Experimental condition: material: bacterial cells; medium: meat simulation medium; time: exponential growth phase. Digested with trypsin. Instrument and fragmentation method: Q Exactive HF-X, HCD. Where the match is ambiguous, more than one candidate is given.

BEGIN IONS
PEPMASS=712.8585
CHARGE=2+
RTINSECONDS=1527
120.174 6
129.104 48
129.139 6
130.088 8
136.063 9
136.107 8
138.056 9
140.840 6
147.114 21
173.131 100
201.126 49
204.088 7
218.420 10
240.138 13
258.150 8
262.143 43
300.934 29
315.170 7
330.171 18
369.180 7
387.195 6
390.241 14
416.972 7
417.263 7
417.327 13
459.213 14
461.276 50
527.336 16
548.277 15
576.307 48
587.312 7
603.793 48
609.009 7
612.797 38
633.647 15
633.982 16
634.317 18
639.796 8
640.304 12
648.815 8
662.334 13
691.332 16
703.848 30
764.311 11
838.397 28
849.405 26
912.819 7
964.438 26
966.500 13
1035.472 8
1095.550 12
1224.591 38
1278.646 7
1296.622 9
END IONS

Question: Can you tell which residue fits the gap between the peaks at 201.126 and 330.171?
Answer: A residue mass of 129.043, that of glutamate (E), matches the observed gap of 129.045.

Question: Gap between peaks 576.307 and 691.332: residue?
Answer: The gap is 115.025, which matches aspartate (D), residue mass 115.027.

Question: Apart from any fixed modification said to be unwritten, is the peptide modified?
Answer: Yes, report formylation on S8.

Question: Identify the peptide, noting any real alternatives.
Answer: SIEEKFDS(+27.99)AKDK (fairly confident)

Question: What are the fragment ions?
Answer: y1 at 147.11 | y2 at 262.14 | y3 at 390.24 | y4 at 461.28 | y5 at 576.31 | y6 at 691.33 | y7 at 838.40 | y8 at 966.50 | y9 at 1095.55 | y9^2 at 548.28 | y10 at 1224.59 | y10^2 at 612.80 | b2 at 201.13 | b3 at 330.17 | b4 at 459.21 | b5 at 587.31 | b7 at 849.41 | b8 at 964.44 | b9 at 1035.47 | b11^2 at 639.80 | y1-H2O at 129.10 | y1-NH3 at 130.09 | y10-H2O^2 at 603.79 | a2 at 173.13 | precursor-H2O^2 at 703.85 | int. EK-H2O at 240.14 | int. EK at 258.15 | int. S(+27.99)AK at 315.17 | int. EEK-H2O at 369.18 | int. EEK at 387.20 | b11^2+i at 640.30

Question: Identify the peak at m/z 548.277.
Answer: That's y9^2 at m/z 548.277, in other words the last 9 residues (EKFDSAKDK), charge 2+.